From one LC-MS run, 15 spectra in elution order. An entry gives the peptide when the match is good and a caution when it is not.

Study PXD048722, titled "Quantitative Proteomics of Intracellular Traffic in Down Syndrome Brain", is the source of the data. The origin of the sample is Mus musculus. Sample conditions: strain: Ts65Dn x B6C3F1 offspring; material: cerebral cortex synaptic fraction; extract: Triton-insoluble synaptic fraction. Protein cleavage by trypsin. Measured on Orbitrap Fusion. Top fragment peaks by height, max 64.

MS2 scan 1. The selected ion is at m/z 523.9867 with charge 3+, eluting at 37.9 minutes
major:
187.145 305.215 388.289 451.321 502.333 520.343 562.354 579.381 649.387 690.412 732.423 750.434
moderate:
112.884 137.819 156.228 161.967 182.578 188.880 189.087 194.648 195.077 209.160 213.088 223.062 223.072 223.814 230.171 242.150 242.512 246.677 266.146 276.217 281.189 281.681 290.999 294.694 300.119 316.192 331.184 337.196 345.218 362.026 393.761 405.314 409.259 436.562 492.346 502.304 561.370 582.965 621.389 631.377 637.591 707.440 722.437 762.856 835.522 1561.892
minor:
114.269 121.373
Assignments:
mz,ion
451.321,y1
305.215,whole tag
579.381,y2
750.434,b4
520.343,b2
562.354,y2-NH3
732.423,b4-H2O
649.387,b3
690.412,y3-NH3
502.333,b2-H2O
707.440,y3
621.389,a3
316.192,b3-H2O++
561.370,y2-H2O
242.150,LQ internal
281.681,y2-NH3++
722.437,a4
405.314,a1
492.346,a2
631.377,b3-H2O
Candidate peptides:
1. K[TMTpro]SETLQQK[TMTpro] | 95%
Modified residues: a TMTpro tag on K1 and a TMTpro tag on K8; Intensity explained: 57%; Bonds covered: 6 of 7; Organism: Mus musculus; Order not fixed by the main ion series: K1-S2

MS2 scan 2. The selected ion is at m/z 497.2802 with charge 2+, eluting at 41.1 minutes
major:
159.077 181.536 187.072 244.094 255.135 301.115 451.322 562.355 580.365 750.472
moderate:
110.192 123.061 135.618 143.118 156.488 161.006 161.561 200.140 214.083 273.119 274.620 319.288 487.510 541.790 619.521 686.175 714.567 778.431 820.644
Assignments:
mz,ion
580.365,y2
451.322,y1
301.115,b4
159.077,a2
187.072,b2
562.355,y2-H2O
244.094,b3
750.472,y4
273.119,a4
Candidate peptides:
1. DAGGIEK[TMTpro] | 98%
Modified residues: a TMTpro tag on K7; Intensity explained: 56%; Bonds covered: 5 of 6; Organism: Mus musculus; Order not fixed by the main ion series: D1-A2

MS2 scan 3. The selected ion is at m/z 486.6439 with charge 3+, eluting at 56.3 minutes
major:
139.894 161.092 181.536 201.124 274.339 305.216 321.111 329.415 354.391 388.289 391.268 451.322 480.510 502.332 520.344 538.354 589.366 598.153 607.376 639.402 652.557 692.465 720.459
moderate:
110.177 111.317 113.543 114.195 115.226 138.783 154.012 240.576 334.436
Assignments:
mz,ion
607.376,b3
451.322,y1
538.354,y2
305.216,whole tag
692.465,a4
720.459,b4
639.402,y3
589.366,b3-H2O
502.332,b2-H2O
520.344,b2
201.124,SL internal
Candidate peptides:
1. K[TMTpro]SSLVTSK[TMTpro] | 95%
Modified residues: a TMTpro tag on K1 and a TMTpro tag on K8; Intensity explained: 55%; Bonds covered: 6 of 7; Organism: Mus musculus; Order not fixed by the main ion series: K1-S2

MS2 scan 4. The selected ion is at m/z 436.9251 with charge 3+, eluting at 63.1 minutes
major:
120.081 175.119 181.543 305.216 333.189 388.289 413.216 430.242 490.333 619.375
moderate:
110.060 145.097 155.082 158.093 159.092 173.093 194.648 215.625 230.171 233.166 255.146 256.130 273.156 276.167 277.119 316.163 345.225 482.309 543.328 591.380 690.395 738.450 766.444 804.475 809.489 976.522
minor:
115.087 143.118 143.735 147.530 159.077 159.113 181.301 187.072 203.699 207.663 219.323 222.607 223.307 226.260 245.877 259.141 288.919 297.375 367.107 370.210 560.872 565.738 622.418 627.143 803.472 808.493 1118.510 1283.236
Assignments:
mz,ion
430.242,y4
120.081,immonium F
619.375,b3
305.216,whole tag
175.119,y1
490.333,b2
413.216,y4-NH3
333.189,y3
155.082,PG internal
215.625,y4++
738.450,a4
591.380,a3
158.093,y1-NH3
543.328,y5
690.395,y6
766.444,b4
316.163,y3-NH3
256.130,PGT internal
276.167,y2
277.119,EF internal
159.077,GT internal
259.141,y2-NH3
187.072,GE internal
Candidate peptides:
1. K[TMTpro]GEFLPGTR | 90%
2. [TMTpro]-KGEFLPGTR | 5%
Modified residues: a TMTpro tag on K1; Intensity explained: 65%; Bonds covered: 7 of 8; Organism: Mus musculus; Order not fixed by the main ion series: K1-G2

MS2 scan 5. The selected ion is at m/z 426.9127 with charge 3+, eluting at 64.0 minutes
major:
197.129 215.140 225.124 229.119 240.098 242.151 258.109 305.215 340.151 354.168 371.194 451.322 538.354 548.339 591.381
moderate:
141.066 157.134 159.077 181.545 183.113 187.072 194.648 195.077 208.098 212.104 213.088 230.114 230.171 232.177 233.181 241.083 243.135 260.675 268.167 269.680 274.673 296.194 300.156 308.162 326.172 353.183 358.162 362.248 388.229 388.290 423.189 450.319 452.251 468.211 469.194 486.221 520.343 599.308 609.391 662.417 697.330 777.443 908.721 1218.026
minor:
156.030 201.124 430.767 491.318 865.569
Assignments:
mz,ion
451.322,y1
538.354,y2
242.151,b2
225.124,b2-NH3
371.194,b3
305.215,whole tag
258.109,QE internal
591.381,y3-H2O
215.140,EL-CO internal
229.119,LD internal
240.098,QE-H2O internal
340.151,ELD-H2O internal
354.168,b3-NH3
212.104,AAS-H2O internal
159.077,AS internal
230.114,AAS internal
187.072,DA internal
260.675,y2-H2O++
300.156,LDA internal
662.417,y4-H2O
609.391,y3
777.443,y5-H2O
358.162,ELD internal
353.183,b3-H2O
243.135,EL internal
520.343,y2-H2O
141.066,AS-H2O internal
486.221,QELD internal
599.308,b5
269.680,y2++
296.194,y3-H2O++
201.124,LD-CO internal
Candidate peptides:
1. LQELDAASK[TMTpro] | 99%
Modified residues: a TMTpro tag on K9; Intensity explained: 69%; Bonds covered: 6 of 8; Organism: Mus musculus; Order not fixed by the main ion series: L1-Q2, L4-D5

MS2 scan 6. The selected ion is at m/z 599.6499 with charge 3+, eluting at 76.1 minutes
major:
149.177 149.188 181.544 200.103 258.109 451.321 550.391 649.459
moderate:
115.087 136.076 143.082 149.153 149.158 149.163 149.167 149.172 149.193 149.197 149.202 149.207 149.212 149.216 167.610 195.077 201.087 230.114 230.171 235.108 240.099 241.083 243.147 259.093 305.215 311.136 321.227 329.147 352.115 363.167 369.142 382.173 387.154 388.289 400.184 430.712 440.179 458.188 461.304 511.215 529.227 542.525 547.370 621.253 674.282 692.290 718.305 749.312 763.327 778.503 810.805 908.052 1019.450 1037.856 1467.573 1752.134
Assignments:
mz,ion
550.391,y2
451.321,y1
200.103,b3
649.459,y3
258.109,QE internal
692.290,b7
241.083,EE-H2O internal
240.099,QE-H2O internal
143.082,b2
529.227,b6
305.215,whole tag
136.076,immonium Y
363.167,YAQ internal
763.327,b8
115.087,a2
235.108,YA internal
674.282,b7-H2O
1019.450,b10
382.173,b5-H2O
329.147,AGAE internal
511.215,b6-H2O
778.503,y4
400.184,b5
201.087,AE internal
259.093,EE internal
230.114,QE-CO internal
387.154,GAEE internal
Candidate peptides:
1. AAGAEEYAQQEVVK[TMTpro] | 98%
Modified residues: a TMTpro tag on K14; Intensity explained: 55%; Bonds covered: 10 of 13; Organism: Mus musculus; Order not fixed by the main ion series: A4-E5

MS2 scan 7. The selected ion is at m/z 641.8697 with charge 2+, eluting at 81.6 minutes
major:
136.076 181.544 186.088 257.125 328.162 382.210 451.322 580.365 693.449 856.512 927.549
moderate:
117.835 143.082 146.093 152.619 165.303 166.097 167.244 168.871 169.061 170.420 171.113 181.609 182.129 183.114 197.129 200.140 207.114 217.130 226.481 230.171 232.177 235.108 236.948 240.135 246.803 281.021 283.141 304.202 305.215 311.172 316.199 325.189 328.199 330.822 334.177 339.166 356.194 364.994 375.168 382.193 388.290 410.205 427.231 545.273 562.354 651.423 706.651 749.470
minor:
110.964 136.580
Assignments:
mz,ion
257.125,b3
451.322,y1
693.449,y3
580.365,y2
856.512,y4
136.076,immonium Y
186.088,GQ internal
927.549,y5
356.194,b4
235.108,AY internal
305.215,whole tag
562.354,y2-H2O
171.113,VA internal
328.199,a4
334.177,VAY internal
207.114,AY-CO internal
427.231,b5
410.205,b5-NH3
339.166,b4-NH3
Candidate peptides:
1. AGQVAYLEK[TMTpro] | 99%
Modified residues: a TMTpro tag on K9; Intensity explained: 59%; Bonds covered: 6 of 8; Order not fixed by the main ion series: A1-Q3

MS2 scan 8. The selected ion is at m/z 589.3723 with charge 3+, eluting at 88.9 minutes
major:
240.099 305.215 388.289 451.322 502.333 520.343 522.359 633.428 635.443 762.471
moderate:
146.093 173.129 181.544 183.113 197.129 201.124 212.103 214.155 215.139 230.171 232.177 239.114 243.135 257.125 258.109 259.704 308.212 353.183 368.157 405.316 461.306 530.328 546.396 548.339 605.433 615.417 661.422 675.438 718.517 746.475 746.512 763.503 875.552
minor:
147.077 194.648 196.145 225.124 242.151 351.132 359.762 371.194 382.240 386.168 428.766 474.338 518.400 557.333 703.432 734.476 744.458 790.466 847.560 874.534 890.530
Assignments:
mz,ion
522.359,y2
451.322,y1
633.428,b3
305.215,whole tag
520.343,SK[TMTpro] internal
240.099,EQ-H2O internal
635.443,y3
502.333,SK[TMTpro]-H2O internal
762.471,SK[TMTpro]LE internal
875.552,b5
243.135,LE internal
615.417,b3-H2O
605.433,a3
215.139,LE-CO internal
546.396,K[TMTpro]L internal
746.512,b4
257.125,QQ internal
258.109,EQ internal
763.503,y4
746.475,y4-NH3
368.157,EQQ-H2O internal
308.212,b3-H2O++
675.438,K[TMTpro]LE internal
353.183,LEQ-H2O internal
183.113,b2-H2O
718.517,a4
214.155,QL-CO internal
173.129,a2
201.124,b2
874.534,y5-NH3
557.333,b7-H2O++
225.124,LE-H2O internal
371.194,LEQ internal
386.168,EQQ internal
847.560,a5
518.400,K[TMTpro]L-CO internal
242.151,QL internal
Candidate peptides:
1. ISK[TMTpro]LEQQLAK[TMTpro] | 99%
Modified residues: a TMTpro tag on K3 and a TMTpro tag on K10; Intensity explained: 74%; Bonds covered: 8 of 9; Organism: Mus musculus; Order not fixed by the main ion series: I1-S2

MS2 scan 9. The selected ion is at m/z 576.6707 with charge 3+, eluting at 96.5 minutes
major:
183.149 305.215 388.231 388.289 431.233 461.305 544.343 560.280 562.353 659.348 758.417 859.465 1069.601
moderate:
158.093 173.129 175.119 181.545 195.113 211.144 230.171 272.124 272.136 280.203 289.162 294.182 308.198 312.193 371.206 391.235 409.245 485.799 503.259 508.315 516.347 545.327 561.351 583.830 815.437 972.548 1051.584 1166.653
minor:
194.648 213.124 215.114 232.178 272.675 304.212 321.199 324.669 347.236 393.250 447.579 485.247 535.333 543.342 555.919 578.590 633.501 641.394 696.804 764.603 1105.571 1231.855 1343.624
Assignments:
mz,ion
562.353,b2
388.231,y4
859.465,y9
659.348,y7
1069.601,y11
544.343,b2-H2O
758.417,y8
560.280,y6
183.149,PI-CO internal
305.215,whole tag
972.548,y10
308.198,PPI internal
175.119,y1
583.830,y12++
272.136,y3-NH3
409.245,PPIT internal
272.124,VGD internal
294.182,PIT-H2O internal
503.259,y5
211.144,PI internal
158.093,y1-NH3
312.193,PIT internal
545.327,b2-NH3
289.162,y3
195.113,PP internal
508.315,PPITV internal
485.799,b6++
1166.653,y12
371.206,y4-NH3
1051.584,y11-H2O
641.394,b3-H2O
272.675,b2-H2O++
321.199,b3-H2O++
535.333,b7++
215.114,y2-NH3
485.247,y5-H2O
Candidate peptides:
1. EK[TMTpro]PPITVVGDVGGR | 99%
Modified residues: a TMTpro tag on K2; Intensity explained: 77%; Bonds covered: 11 of 13; Order not fixed by the main ion series: E1-K2

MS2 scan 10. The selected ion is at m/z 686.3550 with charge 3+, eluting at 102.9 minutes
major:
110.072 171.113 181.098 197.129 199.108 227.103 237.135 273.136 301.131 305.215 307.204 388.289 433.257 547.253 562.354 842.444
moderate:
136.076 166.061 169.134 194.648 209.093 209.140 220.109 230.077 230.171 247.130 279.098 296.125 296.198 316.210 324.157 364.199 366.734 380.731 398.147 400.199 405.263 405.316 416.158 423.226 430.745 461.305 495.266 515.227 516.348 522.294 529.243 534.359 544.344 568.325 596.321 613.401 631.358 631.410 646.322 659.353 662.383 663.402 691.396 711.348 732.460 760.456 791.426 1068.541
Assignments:
mz,ion
305.215,whole tag
110.072,immonium H
547.253,y4
842.444,y7
136.076,immonium Y
646.322,y5
1068.541,y9
495.266,b7++
430.745,b6++
529.243,y4-H2O
247.130,y2
230.077,b3
Candidate peptides:
1. GGDPTK[TMTpro]EPEPVVHYDI | 90%
Modified residues: a TMTpro tag on K6; Intensity explained: 22%; Bonds covered: 7 of 15; Organism: Mus musculus; Order not fixed by the main ion series: G1-D3, P4-K6, P8-E9, P10-V11, H13-Y14, D15-I16

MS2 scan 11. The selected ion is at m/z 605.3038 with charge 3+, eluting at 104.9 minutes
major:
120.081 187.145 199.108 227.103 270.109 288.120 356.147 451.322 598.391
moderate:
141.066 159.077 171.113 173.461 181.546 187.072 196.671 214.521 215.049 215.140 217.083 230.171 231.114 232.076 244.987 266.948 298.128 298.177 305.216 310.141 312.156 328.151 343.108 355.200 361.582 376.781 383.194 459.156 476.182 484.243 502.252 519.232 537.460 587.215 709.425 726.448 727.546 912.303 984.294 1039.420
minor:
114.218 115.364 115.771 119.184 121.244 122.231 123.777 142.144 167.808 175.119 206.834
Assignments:
mz,ion
451.322,y1
598.391,y2
227.103,PE internal
199.108,TP internal
356.147,PEE internal
288.120,b3
120.081,immonium F
270.109,b3-H2O
187.145,TL-CO internal
726.448,y3
459.156,PEEC internal
215.140,TL internal
232.076,CQ internal
587.215,PEECQ internal
709.425,y3-NH3
383.194,b4-H2O
187.072,b2
328.151,TPE internal
305.216,whole tag
484.243,b5-H2O
159.077,a2
502.252,b5
217.083,DT internal
310.141,TPE-H2O internal
171.113,TP-CO internal
Candidate peptides:
1. ADTLTPEECQQFK[TMTpro] | 99%
Modified residues: a TMTpro tag on K13; Intensity explained: 73%; Bonds covered: 6 of 12; Organism: Mus musculus; Order not fixed by the main ion series: A1-D2, L4-T5, P6-Q10

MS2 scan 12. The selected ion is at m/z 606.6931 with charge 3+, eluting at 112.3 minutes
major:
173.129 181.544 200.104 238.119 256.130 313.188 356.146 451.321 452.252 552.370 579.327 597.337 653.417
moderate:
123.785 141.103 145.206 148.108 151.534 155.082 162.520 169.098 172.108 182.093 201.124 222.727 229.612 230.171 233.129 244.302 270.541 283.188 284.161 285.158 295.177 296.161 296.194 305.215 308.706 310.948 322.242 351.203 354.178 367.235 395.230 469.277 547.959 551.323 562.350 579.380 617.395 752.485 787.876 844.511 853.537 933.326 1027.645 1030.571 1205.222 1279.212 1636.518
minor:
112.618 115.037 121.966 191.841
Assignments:
mz,ion
451.321,y1
653.417,y3
552.370,y2
452.252,b5-NH3
597.337,b6
579.327,b6-H2O
238.119,PAS-H2O internal
256.130,PAS internal
313.188,b3
200.104,b2
173.129,SL-CO internal
305.215,whole tag
395.230,b4-NH3
201.124,SL internal
296.161,b3-NH3
182.093,b2-H2O
752.485,y4
295.177,b3-H2O
169.098,PA internal
469.277,b5
853.537,y5
172.108,a2
285.158,VGQ internal
354.178,GQPA internal
141.103,PA-CO internal
Candidate peptides:
1. QALVGQPASLTVTTK[TMTpro] | 99%
Modified residues: a TMTpro tag on K15; Intensity explained: 61%; Bonds covered: 9 of 14; Organism: Mus musculus; Order not fixed by the main ion series: Q1-A2, V4-G5, P7-L10

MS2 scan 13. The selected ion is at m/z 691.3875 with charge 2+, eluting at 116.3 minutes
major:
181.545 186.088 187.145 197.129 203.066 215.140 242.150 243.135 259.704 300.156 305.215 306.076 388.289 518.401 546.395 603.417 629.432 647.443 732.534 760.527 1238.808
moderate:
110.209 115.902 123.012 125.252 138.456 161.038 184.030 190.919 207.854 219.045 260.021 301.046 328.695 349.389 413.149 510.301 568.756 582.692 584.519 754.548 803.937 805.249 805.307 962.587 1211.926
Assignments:
mz,ion
647.443,b3
243.135,y2-NH3
546.395,b2
629.432,b3-H2O
518.401,a2
305.215,whole tag
242.150,y2-H2O
760.527,b4
300.156,y3-NH3
306.076,SDC internal
732.534,a4
962.587,b6
Candidate peptides:
1. K[TMTpro]ITISDCGQL | 60%
2. something unlisted | 40%

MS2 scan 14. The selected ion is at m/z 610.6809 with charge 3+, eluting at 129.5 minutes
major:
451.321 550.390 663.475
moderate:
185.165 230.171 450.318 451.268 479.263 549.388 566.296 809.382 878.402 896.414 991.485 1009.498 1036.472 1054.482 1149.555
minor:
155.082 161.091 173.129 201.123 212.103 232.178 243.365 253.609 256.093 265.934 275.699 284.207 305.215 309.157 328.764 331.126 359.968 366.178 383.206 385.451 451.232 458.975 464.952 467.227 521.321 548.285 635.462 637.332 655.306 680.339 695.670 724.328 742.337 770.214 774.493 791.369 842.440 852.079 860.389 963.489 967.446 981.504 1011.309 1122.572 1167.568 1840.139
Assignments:
mz,ion
451.321,y1
550.390,y2
663.475,y3
479.263,PGPGGL internal
1054.482,b13
1036.472,b13-H2O
1149.555,b14-H2O
366.178,PGPGG internal
201.123,LS internal
305.215,whole tag
309.157,PGPG internal
212.103,GPG internal
155.082,PG internal
1167.568,b14
173.129,LS-CO internal
467.227,b6
331.126,SGGE internal
637.332,b8
275.699,y2++
967.446,b12
Candidate peptides:
1. ASPGPGGLSGGESLLVK[TMTpro] | 90%
Modified residues: a TMTpro tag on K17; Intensity explained: 58%; Bonds covered: 7 of 16; Organism: Mus musculus; Order not fixed by the main ion series: A1-G6, G7-L8, S9-E12

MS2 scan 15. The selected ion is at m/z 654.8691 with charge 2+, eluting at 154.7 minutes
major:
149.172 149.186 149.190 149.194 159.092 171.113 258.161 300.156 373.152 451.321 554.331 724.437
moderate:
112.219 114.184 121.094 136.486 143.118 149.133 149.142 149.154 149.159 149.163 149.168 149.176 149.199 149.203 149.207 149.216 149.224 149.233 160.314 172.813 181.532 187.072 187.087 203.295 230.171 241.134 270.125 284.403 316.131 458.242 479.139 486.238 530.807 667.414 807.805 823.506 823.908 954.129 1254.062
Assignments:
mz,ion
724.437,y4
159.092,immonium W
554.331,y2
300.156,b3
171.113,b2
451.321,y1
373.152,GEW internal
823.506,y5
486.238,b4
316.131,EW internal
187.072,GE internal
667.414,y3
143.118,a2
458.242,a4
Candidate peptides:
1. LGEWVGLCK[TMTpro] | 99%
Modified residues: a TMTpro tag on K9; Intensity explained: 46%; Bonds covered: 7 of 8; Organism: Mus musculus; Order not fixed by the main ion series: L1-G2